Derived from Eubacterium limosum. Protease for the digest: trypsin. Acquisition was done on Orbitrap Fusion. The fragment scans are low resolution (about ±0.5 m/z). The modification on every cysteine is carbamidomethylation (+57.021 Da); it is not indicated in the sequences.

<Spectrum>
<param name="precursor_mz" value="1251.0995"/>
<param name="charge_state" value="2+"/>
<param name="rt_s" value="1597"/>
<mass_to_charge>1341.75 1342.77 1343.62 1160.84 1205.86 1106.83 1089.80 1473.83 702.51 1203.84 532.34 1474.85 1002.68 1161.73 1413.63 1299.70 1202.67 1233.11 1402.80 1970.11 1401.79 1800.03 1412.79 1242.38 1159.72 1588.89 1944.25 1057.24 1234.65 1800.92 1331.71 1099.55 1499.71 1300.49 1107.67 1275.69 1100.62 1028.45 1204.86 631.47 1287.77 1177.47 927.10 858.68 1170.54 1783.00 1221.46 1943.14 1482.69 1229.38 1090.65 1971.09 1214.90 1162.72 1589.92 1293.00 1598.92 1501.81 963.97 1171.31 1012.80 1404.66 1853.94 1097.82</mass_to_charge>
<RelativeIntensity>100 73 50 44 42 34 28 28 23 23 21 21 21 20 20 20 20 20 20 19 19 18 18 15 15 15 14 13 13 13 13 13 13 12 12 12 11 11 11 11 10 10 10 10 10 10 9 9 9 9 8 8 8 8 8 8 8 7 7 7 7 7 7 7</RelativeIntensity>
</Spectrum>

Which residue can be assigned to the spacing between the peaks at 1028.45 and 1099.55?
The gap amounts to 71.10; the matching residue is alanine (A) at residue mass 71.04.

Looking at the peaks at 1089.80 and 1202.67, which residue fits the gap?
Observed 112.87, residue mass 113.08, matched to leucine or isoleucine (L/I).

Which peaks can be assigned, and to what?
{"y23²⁺": 1106.83, "y12": 1089.80, "y16": 1473.83, "y7": 702.51, "y5": 532.34, "y16 13C": 1474.85, "y11": 1002.68, "b13": 1299.70, "y13": 1202.67, "y15": 1402.80, "b21": 1970.11, "b19": 1800.03, "b14": 1412.79, "precursor-H2O²⁺": 1242.38, "y17": 1588.89, "y22²⁺": 1057.24, "b19 13C": 1800.92, "y14": 1331.71, "b11": 1099.55, "b15": 1499.71, "b10": 1028.45, "y6": 631.47, "y9": 858.68, "b12": 1170.54, "y19": 1783.00, "y20": 1943.14, "y12 13C": 1090.65, "b21 13C": 1971.09, "y17 13C": 1589.92, "y21-H2O²⁺": 1012.80, "b20-NH3": 1853.94, "y23-H2O²⁺": 1097.82}

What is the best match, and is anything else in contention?
SSDVAVCGHDAAELSGSGVAVGLQSK
Confidence: 99%

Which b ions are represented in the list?
b10, b11, b12, b13, b14, b15, b19 and b21.

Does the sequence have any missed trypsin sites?
No site was missed.

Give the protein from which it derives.
Propanediol dehydratase (pduD, A0A0U3G516), residues 108 to 133.

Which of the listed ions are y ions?
y5, y6, y7, y9, y11, y12, y13, y14, y15, y16, y17, y19, y20, y22 and y23.